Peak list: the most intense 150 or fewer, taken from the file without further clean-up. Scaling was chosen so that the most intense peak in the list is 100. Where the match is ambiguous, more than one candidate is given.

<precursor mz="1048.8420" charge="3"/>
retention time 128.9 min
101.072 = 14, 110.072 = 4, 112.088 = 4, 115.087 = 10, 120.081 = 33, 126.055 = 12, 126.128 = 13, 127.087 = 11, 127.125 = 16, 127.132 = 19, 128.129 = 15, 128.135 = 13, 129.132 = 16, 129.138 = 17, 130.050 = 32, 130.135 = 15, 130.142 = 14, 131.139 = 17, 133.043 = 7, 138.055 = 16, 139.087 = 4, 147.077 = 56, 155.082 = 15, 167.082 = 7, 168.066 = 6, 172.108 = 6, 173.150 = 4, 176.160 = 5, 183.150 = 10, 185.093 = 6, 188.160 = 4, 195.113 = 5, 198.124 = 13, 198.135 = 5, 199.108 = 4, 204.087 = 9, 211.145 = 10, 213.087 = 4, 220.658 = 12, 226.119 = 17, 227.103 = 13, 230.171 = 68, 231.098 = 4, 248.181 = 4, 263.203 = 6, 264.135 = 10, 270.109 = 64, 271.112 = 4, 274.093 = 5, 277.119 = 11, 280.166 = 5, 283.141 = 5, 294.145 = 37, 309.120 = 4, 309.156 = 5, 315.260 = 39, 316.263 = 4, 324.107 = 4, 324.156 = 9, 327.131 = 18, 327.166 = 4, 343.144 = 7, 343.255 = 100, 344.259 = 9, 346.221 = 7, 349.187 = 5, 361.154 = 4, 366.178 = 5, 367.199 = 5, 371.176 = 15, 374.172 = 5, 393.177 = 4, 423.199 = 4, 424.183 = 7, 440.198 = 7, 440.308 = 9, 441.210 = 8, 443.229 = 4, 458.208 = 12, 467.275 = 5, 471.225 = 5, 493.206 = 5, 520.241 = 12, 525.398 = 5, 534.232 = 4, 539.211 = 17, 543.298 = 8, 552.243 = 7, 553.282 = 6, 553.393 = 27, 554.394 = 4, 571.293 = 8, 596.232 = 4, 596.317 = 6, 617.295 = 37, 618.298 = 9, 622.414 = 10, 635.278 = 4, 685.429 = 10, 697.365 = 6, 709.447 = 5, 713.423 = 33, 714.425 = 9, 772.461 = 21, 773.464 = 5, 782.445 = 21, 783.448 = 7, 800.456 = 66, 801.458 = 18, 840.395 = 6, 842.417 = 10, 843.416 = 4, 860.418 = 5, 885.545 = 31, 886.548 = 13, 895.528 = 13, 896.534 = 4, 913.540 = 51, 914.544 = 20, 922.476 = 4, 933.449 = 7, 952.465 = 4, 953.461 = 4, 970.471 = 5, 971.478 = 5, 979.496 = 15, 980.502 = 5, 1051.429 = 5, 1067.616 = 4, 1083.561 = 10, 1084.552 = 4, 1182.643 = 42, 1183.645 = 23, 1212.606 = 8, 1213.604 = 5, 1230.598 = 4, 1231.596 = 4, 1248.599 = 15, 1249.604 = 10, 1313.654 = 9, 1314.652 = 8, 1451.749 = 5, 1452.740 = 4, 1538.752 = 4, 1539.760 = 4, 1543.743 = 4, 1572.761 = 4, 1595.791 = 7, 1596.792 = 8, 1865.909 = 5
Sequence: (tmt)-LPLC(cam)SLPGDPGDGPQTELQRS(ph)PPEFQ
Estimated confidence: high
Modified residues: a TMT 6/10/11-plex tag on the N-terminus, carbamidomethylation on C4 and phosphorylation on S21
Precursor mass error: +6.5 ppm
Explained intensity: 79%
Cleavages seen: 13 of 25
Source protein: Ataxin-7-like protein 3B (Atxn7l3b, Q3UD01)
Residues: 72-97
Order taken from the database: P7-G8, P10-D12, G13-S21, P23-E24
Peak labels: 101.07 [imm. Q], 112.09 [imm. R-NH3], 120.08 [imm. F], 126.13 [reporter ion], 127.09 [internal PG-CO], 127.13 [reporter ion], 127.13 [reporter ion], 128.13 [reporter ion], 128.14 [reporter ion], 129.13 [reporter ion], 129.14 [reporter ion], 130.14 [reporter ion], 130.14 [reporter ion], 131.14 [reporter ion], 133.04 [imm. C(cam)], 147.08 [y1], 155.08 [internal PG], 183.15 [internal PL-CO], 185.09 [internal DP-CO], 195.11 [internal PP], 198.12 [internal PQ-CO], 199.11 [internal PE-CO], 211.15 [internal PL], 213.09 [internal DP], 226.12 [internal PQ], 227.10 [internal PE], 230.17 [tag ion], 231.10 [internal TE], 270.11 [internal PGD], 271.11 [internal PGD 13C], 277.12 [y2-NH3], 283.14 [internal GPQ], 294.15 [y2], 309.16 [internal PQT-H2O], 315.26 [a1], 316.26 [a1 13C], 324.11 [internal RS(ph)], 324.16 [internal PPE], 327.13 [internal GDPG], 327.17 [internal PQT], 343.14 [internal LC(cam)S-H2O], 343.26 [b1], 344.26 [b1 13C], 361.15 [internal LC(cam)S], 371.18 [internal PLC(cam)], 374.17 [internal PEF], 424.18 [internal PGDPG], 440.31 [b2], 458.21 [internal PLC(cam)S], 471.23 [internal PPEF], 520.24 [y4], 525.40 [a3], 539.21 [internal PGDPGD], 552.24 [internal PGDGPQ], 553.39 [b3], 554.39 [b3 13C], 571.29 [internal PLC(cam)SL], 617.30 [y5], 618.30 [y5 13C], 685.43 [a4], 713.42 [b4], 714.43 [b4 13C], 772.46 [a5], 773.46 [a5 13C], 782.45 [b5-H2O], 783.45 [b5-H2O 13C], 800.46 [b5], 801.46 [b5 13C], 842.42 [y7-H3PO4], 843.42 [y7-H3PO4 13C], 885.55 [a6], 886.55 [a6 13C], 895.53 [b6-H2O], 896.53 [b6-H2O 13C], 913.54 [b6], 914.54 [b6 13C], 970.47 [y8-H3PO4], 971.48 [y8-H3PO4 13C], 1051.43 [y8-NH3], 1067.62 [b8], 1083.56 [y9-H3PO4], 1182.64 [b9], 1183.65 [b9 13C], 1212.61 [y10-H3PO4], 1213.60 [y10-H3PO4 13C], 1313.65 [y11-H3PO4], 1314.65 [y11-H3PO4 13C], 1451.75 [b12], 1538.75 [y13-H3PO4], 1539.76 [y13-H3PO4 13C], 1572.76 [precursor 2+], 1595.79 [y14-H3PO4], 1596.79 [y14-H3PO4 13C]

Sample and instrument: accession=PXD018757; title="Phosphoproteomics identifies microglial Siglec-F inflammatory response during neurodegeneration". Organism: Mus musculus. Recorded for this sample: method: TMT labelled, phosphopeptide enrichment, LC-MS/MS. Proteolysis: trypsin. Fragmented using HCD.